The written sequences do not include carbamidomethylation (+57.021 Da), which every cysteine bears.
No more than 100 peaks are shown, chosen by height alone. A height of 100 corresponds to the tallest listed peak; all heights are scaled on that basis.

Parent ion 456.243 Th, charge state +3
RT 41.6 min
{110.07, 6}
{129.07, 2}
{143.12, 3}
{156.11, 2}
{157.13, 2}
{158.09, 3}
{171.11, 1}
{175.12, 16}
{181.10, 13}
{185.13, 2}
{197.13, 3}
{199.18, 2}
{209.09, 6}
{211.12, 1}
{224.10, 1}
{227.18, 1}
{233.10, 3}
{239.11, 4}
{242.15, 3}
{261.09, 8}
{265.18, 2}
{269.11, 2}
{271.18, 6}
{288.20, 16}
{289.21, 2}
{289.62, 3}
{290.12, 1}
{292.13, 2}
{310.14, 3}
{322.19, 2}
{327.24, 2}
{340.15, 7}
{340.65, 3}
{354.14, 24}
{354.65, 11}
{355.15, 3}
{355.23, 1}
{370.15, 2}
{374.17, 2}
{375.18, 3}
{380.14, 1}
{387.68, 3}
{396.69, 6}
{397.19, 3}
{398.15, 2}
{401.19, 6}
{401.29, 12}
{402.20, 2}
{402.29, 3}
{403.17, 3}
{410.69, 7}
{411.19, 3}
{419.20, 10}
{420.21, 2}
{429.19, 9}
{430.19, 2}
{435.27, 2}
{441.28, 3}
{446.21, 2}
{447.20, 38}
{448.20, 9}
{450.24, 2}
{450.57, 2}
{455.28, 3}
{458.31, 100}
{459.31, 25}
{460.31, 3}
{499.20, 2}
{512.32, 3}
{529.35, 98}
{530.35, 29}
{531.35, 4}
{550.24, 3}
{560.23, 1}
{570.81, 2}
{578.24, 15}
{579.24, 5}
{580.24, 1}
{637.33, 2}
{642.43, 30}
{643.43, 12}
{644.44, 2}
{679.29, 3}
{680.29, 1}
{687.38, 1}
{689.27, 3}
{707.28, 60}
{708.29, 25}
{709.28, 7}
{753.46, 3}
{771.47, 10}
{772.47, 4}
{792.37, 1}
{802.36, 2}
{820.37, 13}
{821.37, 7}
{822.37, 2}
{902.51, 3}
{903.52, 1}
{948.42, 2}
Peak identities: 175.12 = y1 +R; 288.20 = y2 +L; 401.29 = y3 +L; 458.31 = y4 +G; 529.35 = y5 +A; 265.18 = y5^2+; 642.43 = y6 +I; 771.47 = y7 +E; 902.51 = y8 +M; 570.81 = y10^2+ +TH; 158.09 = y1-NH3; 271.18 = y2-NH3; 441.28 = y4-NH3; 512.32 = y5-NH3; 753.46 = y7-H2O; 209.09 = b2-H2O; 310.14 = b3-H2O; 447.20 = b4-H2O; 224.10 = b4-H2O^2+; 578.24 = b5-H2O; 289.62 = b5-H2O^2+; 707.28 = b6-H2O; 354.14 = b6-H2O^2+; 820.37 = b7-H2O; 410.69 = b7-H2O^2+; 446.21 = b8-H2O^2+; 948.42 = b9-H2O; 450.24 = parent-H2O^3+; 129.07 = internal-AG; 143.12 = internal-GL-CO; 157.13 = internal-IA-CO; 171.11 = internal-GL; 185.13 = internal-IA; 199.18 = internal-LL-CO; 211.12 = internal-TH-CO; 227.18 = internal-LL; 233.10 = internal-ME-CO; 239.11 = internal-TH; 242.15 = internal-IAG; 261.09 = internal-ME; 269.11 = internal-HM; 355.23 = internal-IAGL; 370.15 = internal-THM; 374.17 = internal-MEI; 380.14 = internal-HME-H2O; 398.15 = internal-HME; 499.20 = internal-THME; 110.07 = immonium H; 289.21 = y2 M+1; 290.12 = b5-H2O^2+ M+1; 354.65 = b6-H2O^2+ M+1; 355.15 = b6-H2O^2+ M+2; 402.29 = y3 M+1; 411.19 = b7-H2O^2+ M+1; 448.20 = b4-H2O M+1; 450.57 = parent-H2O^3+ M+1; 459.31 = y4 M+1; 460.31 = y4 M+2; 530.35 = y5 M+1; 531.35 = y5 M+2; 579.24 = b5-H2O M+1; 580.24 = b5-H2O M+2; 643.43 = y6 M+1; 644.44 = y6 M+2; 708.29 = b6-H2O M+1; 709.28 = b6-H2O M+2; 772.47 = y7 M+1; 821.37 = b7-H2O M+1; 822.37 = b7-H2O M+2; 903.52 = y8 M+1
Peptide candidates: {"(+42.01)-SPTHMEIAGLLR": "confident, 99%"}
Modified residues: acetylation on the N-terminus
Formula: C59H99N17O18S
Theoretical neutral mass: 1365.7075 Da
Cleavages seen: 9 of 11
From protein: KN motif and ankyrin repeat domain-containing protein 4 (KANK4, Q5T7N3)
Protein positions: 973-984
Species: Homo sapiens
Neutral mass: 1365.707 Da
Order taken from the database: S1-P2, T3-H4

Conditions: Taxonomy: Homo sapiens. For digestion, trypsin was used. Fragmentation used: HCD.